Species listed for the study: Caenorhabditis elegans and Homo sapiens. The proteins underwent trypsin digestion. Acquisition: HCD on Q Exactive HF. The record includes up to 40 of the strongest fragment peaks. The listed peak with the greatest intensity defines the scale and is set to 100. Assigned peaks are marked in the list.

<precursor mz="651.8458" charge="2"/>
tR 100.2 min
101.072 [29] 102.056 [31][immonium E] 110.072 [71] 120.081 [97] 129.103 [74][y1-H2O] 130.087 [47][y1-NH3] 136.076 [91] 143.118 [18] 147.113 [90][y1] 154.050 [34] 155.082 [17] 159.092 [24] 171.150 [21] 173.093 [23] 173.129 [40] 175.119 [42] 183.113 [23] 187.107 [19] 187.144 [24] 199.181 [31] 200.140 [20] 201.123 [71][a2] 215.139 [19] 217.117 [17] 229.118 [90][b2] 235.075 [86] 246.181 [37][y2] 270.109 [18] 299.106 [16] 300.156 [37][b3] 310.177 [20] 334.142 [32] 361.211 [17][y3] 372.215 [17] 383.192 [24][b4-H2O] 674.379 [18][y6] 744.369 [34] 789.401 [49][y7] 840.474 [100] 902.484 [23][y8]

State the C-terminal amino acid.
K (lysine).

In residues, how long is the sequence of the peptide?
The peptide is 12 residues long.

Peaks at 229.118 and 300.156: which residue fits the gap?
Measured gap 71.038 versus residue mass 71.037: a match to alanine (A).

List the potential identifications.
LDATLN[+0.9840]ELADVK
Estimated confidence: secure, 98%

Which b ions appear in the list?
b2 and b3.

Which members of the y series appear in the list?
y1, y2, y3, y6, y7 and y8.